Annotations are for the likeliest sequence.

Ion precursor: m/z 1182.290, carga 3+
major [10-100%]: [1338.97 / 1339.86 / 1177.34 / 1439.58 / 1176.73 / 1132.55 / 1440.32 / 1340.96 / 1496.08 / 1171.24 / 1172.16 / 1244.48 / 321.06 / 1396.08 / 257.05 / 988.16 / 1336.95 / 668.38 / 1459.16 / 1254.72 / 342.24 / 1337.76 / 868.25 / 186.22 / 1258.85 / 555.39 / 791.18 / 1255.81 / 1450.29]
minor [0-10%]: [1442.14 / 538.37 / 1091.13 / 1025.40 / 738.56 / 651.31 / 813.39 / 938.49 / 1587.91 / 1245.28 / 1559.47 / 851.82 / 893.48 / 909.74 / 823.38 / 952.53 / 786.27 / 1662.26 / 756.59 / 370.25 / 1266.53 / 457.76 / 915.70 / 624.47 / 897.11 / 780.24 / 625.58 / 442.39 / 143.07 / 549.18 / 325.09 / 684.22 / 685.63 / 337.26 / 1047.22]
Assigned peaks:
684.22  y6+
813.39  y7+
1254.72  y23++
1338.97  y25++
1559.47  y29++
1587.91  y30++
186.22  b2+
257.05  b3+
370.25  b4+
555.39  b6+
668.38  b7+
651.31  b7-NH3+
342.24  a4+
538.37  b6-NH3+ or b12-H2O++
868.25  b18++ or b9+
Possible identities:
1. ANAIGQISLPAGSQAEINQGLWNSGPREPEIVVK via the M+1 peak (prob. 45%)
2. ANAIGQISLPAGSQAEINQGLWN(+0.98)SGPREPEIVVK (prob. 20%)
3. ANAIGQISLPAGSQAEIN(+0.98)QGLWNSGPREPEIVVK (prob. 5%)
4. anything else (prob. 30%)
Neutral mass: 3543.848 Da (M+1 peak)

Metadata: Species sampled: Mus musculus. Sample conditions: strain: Swiss; material: brain synaptic membrane fraction; time: postnatal day 15; extract: immunoprecipitation, on-bead tryptic digest. Protease: trypsin. Which instrument and fragmentation? Orbitrap Fusion Lumos and HCD. The fragment scans are low resolution (about ±0.5 m/z).